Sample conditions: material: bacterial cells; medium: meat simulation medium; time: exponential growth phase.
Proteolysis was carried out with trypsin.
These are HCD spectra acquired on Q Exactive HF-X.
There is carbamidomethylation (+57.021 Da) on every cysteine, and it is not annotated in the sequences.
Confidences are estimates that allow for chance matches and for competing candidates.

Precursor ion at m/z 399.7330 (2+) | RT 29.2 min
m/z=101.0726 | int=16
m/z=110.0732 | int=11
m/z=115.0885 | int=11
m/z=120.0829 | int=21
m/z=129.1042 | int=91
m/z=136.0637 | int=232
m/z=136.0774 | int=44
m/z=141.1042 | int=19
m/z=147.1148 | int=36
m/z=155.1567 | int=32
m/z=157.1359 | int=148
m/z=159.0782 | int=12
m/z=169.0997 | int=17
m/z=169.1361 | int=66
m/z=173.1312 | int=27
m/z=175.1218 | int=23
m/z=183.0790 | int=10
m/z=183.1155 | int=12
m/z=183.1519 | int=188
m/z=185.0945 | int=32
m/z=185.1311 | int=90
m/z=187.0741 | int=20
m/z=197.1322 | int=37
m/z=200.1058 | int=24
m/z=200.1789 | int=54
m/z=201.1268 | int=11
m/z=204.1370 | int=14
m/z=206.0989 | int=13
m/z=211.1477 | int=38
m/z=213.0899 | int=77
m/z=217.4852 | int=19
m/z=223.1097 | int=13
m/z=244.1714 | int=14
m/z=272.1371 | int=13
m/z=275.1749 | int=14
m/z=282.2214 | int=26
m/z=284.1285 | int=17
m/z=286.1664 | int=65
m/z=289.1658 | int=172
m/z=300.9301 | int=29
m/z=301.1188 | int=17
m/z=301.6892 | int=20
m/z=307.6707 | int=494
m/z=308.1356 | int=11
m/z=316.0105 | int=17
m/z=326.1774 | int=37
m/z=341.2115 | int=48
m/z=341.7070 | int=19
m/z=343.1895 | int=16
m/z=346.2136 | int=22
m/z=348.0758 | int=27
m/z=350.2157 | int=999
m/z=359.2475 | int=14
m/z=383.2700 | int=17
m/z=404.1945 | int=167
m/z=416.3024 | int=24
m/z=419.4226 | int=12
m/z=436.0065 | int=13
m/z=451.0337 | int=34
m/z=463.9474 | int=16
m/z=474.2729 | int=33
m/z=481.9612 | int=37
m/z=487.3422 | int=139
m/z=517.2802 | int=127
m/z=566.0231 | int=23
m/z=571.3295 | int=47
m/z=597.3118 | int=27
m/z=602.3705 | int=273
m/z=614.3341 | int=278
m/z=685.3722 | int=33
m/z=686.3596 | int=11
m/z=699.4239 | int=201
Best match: IAPIDNR, secure
Elemental formula: C34H59N11O11; Error: +14.9 ppm; Bonds covered: 6 of 6; Organism: Brochothrix thermosphacta; Precursor neutral mass: 797.451 Da; Order not fixed by the main ion series: none
Assignments:
- 175.1218: y1
- 289.1658: y2
- 404.1945: y3
- 517.2802: y4
- 614.3341: y5
- 307.6707: y5++
- 685.3722: y6
- 343.1895: y6++
- 185.1311: b2
- 272.1371: y2-NH3
- 597.3118: y5-NH3
- 157.1359: a2
- 326.1774: internal PID